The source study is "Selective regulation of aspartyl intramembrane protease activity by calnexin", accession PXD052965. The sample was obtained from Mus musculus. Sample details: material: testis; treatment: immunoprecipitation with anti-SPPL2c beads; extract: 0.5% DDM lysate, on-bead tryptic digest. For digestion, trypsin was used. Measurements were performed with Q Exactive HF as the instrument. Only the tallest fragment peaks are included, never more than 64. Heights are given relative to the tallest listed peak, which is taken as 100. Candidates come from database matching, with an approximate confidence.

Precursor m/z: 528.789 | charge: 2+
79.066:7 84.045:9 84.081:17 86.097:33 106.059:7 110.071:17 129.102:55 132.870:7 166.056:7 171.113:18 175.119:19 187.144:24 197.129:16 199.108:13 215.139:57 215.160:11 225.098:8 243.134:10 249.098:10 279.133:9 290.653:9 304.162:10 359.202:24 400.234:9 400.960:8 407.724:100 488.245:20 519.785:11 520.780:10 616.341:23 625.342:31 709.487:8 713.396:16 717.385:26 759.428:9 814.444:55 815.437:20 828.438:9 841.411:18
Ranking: {"ELPTKEPSR": 0.99}
Modifications: none
Chemical formula: C45H77N13O16
Calculated monoisotopic mass: 1055.5611 Da
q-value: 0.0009
Species: Mus musculus
Order not fixed by the main ion series: E1-L2, P7-S8
Marked peaks:
175.119  y1+
359.202  y3+
488.245  y4+
616.341  y5+
717.385  y6+
814.444  y7+
407.724  y7++
243.134  b2+
215.139  a2+
519.785  p-H2O++
171.113  int. PT-CO
199.108  int. PT
84.045  Imm-E-H2O
84.081  Imm-K-NH3
86.097  Imm-L/I
815.437  y7+ isotope